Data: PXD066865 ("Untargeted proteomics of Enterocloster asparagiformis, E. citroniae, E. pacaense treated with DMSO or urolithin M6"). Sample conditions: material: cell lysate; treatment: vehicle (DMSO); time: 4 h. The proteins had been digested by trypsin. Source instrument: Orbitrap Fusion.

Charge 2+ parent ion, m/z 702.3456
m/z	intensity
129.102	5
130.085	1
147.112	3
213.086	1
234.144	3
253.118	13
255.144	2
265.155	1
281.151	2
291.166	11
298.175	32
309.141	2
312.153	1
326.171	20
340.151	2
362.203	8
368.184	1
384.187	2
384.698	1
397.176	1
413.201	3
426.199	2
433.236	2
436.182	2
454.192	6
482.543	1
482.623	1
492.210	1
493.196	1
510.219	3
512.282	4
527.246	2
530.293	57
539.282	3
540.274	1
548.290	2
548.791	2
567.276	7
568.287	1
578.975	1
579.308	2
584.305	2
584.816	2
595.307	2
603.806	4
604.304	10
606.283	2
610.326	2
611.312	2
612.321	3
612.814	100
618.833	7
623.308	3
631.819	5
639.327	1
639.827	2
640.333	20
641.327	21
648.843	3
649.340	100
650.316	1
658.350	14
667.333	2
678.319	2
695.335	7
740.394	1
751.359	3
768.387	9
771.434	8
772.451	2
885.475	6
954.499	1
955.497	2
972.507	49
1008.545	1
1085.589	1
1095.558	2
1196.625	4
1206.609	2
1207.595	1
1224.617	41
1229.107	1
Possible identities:
#1 [Acetyl]-M[Oxidation]ELSNLQPAAGSK, probability 99%
Modifications: acetylation on the N-terminus and oxidation on M1 | Elemental formula: C58H98N16O22S | Monoisotopic mass: 1402.6762 Da | Error: +0.3 ppm | Matched intensity: 30% | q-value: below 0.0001 | Measured neutral mass: 1402.677 Da
Ion assignments: y1-H2O+ (129.102); y1-NH3+ (130.085); y1+ (147.112); y2+ (234.144); y3+ (291.166); y4+ (362.203); internal PAAGS (384.187); y5+ (433.236); y6-H2O+ (512.282); y6+ (530.293); y7-NH3+ (641.327); y7+ (658.350); y8+ (771.434); y9+ (885.475); y10-H2O+ (954.499); y10+ (972.507); y11+ (1085.589); y12-H2O+ (1196.625)